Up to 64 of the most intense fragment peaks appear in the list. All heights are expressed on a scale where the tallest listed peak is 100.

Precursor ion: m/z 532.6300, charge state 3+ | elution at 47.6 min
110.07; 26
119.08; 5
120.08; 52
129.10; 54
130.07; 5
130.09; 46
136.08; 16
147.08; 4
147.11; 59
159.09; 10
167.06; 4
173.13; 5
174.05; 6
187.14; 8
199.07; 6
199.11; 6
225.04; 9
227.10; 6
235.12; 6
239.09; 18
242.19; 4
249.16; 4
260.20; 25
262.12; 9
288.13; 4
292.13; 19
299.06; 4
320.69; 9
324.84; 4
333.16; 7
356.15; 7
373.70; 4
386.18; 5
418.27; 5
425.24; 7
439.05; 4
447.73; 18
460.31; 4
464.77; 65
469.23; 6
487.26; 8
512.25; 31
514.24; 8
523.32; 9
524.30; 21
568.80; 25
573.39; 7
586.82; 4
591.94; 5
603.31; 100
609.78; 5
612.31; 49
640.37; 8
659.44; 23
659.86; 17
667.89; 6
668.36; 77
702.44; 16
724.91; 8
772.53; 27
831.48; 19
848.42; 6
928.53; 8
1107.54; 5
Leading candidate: FNIRHPEELSLLK, probability 90%
Elemental formula: C73H118N20O20; Monoisotopic mass: 1594.8831 Da; Precursor error: -9.4 ppm; Matched intensity: 74%; Bond coverage: 10 of 12; From protein: Fermitin family homolog 2 (FERMT2, Q96AC1); Protein positions: 130-142; Species: Homo sapiens; Measured neutral mass: 1594.868 Da
Peak identities: 147.11 [y1]; 260.20 [y2]; 187.14 [y3^2]; 460.31 [y4]; 573.39 [y5]; 702.44 [y6]; 831.48 [y7]; 928.53 [y8]; 464.77 [y8^2]; 667.89 [y11^2]; 724.91 [y12^2]; 262.12 [b2]; 668.36 [b5]; 447.73 [b7^2]; 512.25 [b8^2]; 568.80 [b9^2]; 612.31 [b10^2]; 129.10 [y1-18]; 130.09 [y1-17]; 242.19 [y2-18]; 524.30 [y9-18^2]; 603.31 [b10-18^2]; 640.37 [a5]; 199.11 [int. PE-28]; 227.10 [int. PE]; 235.12 [int. HP]; 356.15 [int. PEE]; 469.23 [int. PEEL]; 110.07 [imm H]; 120.08 [imm F]

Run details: Sample organism: Homo sapiens. The technique used to fragment the peptides was HCD.